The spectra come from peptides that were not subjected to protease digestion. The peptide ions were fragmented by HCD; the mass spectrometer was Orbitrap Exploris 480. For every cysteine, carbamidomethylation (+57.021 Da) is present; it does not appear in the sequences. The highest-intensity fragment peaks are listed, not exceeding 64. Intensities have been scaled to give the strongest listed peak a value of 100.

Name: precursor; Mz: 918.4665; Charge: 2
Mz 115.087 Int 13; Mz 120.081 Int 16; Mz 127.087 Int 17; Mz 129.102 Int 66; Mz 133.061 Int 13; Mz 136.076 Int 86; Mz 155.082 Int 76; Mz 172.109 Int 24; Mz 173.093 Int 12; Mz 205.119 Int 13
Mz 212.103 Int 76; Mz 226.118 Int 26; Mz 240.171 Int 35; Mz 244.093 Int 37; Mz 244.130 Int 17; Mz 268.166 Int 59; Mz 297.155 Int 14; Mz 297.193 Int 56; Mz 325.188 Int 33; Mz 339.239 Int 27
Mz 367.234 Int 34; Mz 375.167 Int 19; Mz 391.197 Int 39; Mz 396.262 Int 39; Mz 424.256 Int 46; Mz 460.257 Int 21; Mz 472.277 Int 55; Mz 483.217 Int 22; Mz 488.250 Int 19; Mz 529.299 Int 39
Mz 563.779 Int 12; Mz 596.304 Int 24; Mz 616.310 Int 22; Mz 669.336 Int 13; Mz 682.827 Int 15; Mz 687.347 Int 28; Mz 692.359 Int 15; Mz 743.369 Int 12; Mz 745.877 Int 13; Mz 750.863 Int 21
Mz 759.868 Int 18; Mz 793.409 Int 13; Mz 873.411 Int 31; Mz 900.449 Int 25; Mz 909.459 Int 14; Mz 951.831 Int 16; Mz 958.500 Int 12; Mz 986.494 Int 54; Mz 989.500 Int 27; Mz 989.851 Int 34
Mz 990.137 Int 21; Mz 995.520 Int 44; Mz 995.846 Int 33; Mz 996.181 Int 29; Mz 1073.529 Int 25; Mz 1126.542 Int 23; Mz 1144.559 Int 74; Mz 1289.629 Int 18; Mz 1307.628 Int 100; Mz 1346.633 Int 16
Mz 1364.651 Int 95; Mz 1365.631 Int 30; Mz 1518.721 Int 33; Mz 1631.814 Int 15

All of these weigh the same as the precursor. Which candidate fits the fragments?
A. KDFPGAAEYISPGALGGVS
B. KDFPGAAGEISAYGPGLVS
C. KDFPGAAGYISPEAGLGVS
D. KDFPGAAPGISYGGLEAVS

The answer is B. Per candidate, the matched b and y ions number 7 for A, 19 for B, 7 for C and 8 for D.

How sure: 99%
What each peak is: 120.081 = F immonium, 127.087 = internal-PG-28, 136.076 = Y immonium, 155.082 = internal-PG, 205.119 = y2, 212.103 = internal-GPG, 226.118 = b2-18, 244.130 = b2, 268.166 = internal-PGL, 297.155 = internal-PGAA, 325.188 = internal-GPGL, 367.234 = internal-PGLV, 375.167 = internal-YGPG, 391.197 = b3, 460.257 = a4, 472.277 = y5, 483.217 = internal-PGAAGE, 488.250 = b4, 529.299 = y6, 563.779 = b12-18^2+, 616.310 = b6, 669.336 = b7-18, 682.827 = b14^2+, 687.347 = b7, 692.359 = y7, 750.863 = b16-18^2+, 759.868 = b16^2+, 873.411 = b9, 909.459 = parent-18^2+, 958.500 = a10, 986.494 = b10, 1073.529 = b11, 1126.542 = b12-18, 1144.559 = b12, 1289.629 = b13-18, 1307.628 = b13, 1346.633 = b14-18, 1364.651 = b14, 1518.721 = b16, 1631.814 = b17